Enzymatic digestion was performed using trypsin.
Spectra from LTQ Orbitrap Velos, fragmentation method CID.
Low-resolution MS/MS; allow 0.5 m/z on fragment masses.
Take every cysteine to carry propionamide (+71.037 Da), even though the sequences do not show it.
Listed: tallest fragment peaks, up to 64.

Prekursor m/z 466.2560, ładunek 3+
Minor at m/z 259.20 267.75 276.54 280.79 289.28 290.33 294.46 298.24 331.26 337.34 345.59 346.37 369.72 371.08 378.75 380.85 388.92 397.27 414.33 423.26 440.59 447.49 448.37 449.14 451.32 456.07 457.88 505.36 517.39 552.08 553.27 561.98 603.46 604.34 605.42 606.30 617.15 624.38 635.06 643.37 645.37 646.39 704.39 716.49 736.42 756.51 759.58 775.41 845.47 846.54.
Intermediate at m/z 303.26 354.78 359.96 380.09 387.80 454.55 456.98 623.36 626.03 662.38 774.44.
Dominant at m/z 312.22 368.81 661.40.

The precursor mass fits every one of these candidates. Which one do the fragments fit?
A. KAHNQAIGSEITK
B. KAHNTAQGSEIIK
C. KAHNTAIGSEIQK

Choose C, KAHNTAIGSEIQK. The counts of b and y ions that match are 7 for A, 14 for B and 23 for C.

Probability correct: 99%
Annotation:
368.81 b7²⁺
661.40 y6
312.22 b6²⁺
387.80 y7²⁺
774.44 y7
662.38 y6 isotope
623.36 b6
359.96 b7-H2O²⁺
626.03 b12²⁺ or y12-H2O²⁺
604.34 y5
775.41 y7 isotope
397.27 b8²⁺
624.38 b6 isotope
505.36 b10²⁺
605.42 y5 isotope
845.47 y8
451.32 b4
736.42 b7
517.39 y4
846.54 y8 isotope